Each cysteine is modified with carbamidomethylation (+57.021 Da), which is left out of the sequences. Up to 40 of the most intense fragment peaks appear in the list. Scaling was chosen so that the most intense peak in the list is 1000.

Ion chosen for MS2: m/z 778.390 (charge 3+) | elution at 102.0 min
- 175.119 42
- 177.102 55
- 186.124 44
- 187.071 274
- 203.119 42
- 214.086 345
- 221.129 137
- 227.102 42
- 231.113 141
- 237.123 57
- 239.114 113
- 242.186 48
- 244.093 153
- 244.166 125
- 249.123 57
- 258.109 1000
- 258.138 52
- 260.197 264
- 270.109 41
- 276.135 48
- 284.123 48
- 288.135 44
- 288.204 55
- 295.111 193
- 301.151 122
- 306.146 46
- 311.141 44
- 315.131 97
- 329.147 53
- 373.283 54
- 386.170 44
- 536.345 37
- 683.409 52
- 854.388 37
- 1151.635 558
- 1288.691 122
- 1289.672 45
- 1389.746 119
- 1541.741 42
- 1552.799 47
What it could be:
1) AADAGFTFYTHPEIEFYLLK 98%
PTMs: none
Chemical formula: C113H157N23O31
Calculated mass: 2332.1416 Da
Precursor neutral mass: 2332.148 Da
Order taken from the database: A1-D3, F6-F8, P12-E15, L19-K20
Assigned peaks:
187.071	internal AD
221.129	internal FT-CO
227.102	internal PE
231.113	internal FT-H2O
239.114	internal TH
242.186	y2-H2O
244.093	internal DAG
249.123	internal FT
258.109	b3
260.197	y2
276.135	internal AGF
288.135	internal GFT-H2O
301.151	a4
306.146	internal GFT
311.141	b4-H2O
315.131	internal ADAG
329.147	b4
373.283	y3
386.170	b5
536.345	y4
683.409	y5
1151.635	y9
1288.691	y10
1389.746	y11
1552.799	y12

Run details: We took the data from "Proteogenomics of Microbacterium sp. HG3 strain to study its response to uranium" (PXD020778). The sample material stems from Microbacterium sp. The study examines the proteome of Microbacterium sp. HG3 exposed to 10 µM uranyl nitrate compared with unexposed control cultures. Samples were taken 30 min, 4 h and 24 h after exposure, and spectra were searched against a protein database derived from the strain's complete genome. Sample details: strain: HG3. Proteins were proteolysed with trypsin. The mass spectrometer used for acquisition was Q Exactive HF.